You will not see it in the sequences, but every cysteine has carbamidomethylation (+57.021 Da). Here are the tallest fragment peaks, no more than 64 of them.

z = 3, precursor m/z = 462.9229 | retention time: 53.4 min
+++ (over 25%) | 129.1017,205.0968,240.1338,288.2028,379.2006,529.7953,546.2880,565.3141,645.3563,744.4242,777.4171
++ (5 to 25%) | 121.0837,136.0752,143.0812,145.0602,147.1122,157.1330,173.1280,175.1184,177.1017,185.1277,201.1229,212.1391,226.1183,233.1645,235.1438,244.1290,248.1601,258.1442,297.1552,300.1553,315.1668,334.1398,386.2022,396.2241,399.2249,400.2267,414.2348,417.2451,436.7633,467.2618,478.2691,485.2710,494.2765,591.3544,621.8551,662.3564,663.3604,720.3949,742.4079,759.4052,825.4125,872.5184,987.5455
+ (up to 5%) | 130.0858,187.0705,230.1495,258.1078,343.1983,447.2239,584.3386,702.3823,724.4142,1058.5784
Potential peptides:
#1 GSLAADKVVEEIR	very high
Modifications: none | Elemental formula: C59H103N17O21 | Calculated monoisotopic mass: 1385.7514 Da | Precursor error: -3.3 ppm | Intensity explained: 58% | Cleavages seen: 11 of 12 | Protein: Peroxisomal multifunctional enzyme type 2 (HSD17B4, P51659) | Position in protein: 51-63 | Order not fixed by the main ion series: G1-S2
Assignments:
143.0812	internal AA
145.0602	b2
157.1330	internal LA-CO
173.1280	internal SL-CO
175.1184	y1
185.1277	internal LA
187.0705	internal AD
201.1229	internal SL
230.1495	a3
240.1338	b3-H2O
244.1290	internal DK
258.1078	internal AAD
258.1442	b3
288.2028	y2
315.1668	internal ADK
343.1983	internal DKV
386.2022	internal AADK
414.2348	internal ADKV
417.2451	y3
436.7633	y7++
485.2710	y8-H2O++
494.2765	y8++
529.7953	y9++
546.2880	y4
565.3141	y10++
621.8551	y11++
645.3563	y5
742.4079	b8
744.4242	y6
872.5184	y7
987.5455	y8
1058.5784	y9
Likely interfering peptide: FGELVMTK [z=2] - y1 147.1122, b2 205.0968, y2 248.1601, b3 334.1398, y3 379.2006, b4 447.2239, y4 478.2691, y5 591.3544, y6 720.3949, y7 777.4171

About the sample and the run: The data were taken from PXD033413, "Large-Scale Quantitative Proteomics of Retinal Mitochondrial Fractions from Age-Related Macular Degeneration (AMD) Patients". Organism of origin: Homo sapiens. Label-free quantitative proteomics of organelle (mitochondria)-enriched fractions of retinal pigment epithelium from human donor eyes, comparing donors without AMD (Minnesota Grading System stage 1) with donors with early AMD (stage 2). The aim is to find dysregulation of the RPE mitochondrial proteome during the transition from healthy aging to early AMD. Recorded for this sample: material: retinal pigment epithelium, organelle-enriched fraction; clinical group: no AMD (Minnesota Grading System stage 1). Digestion: trypsin. These spectra were measured on Orbitrap Fusion Lumos.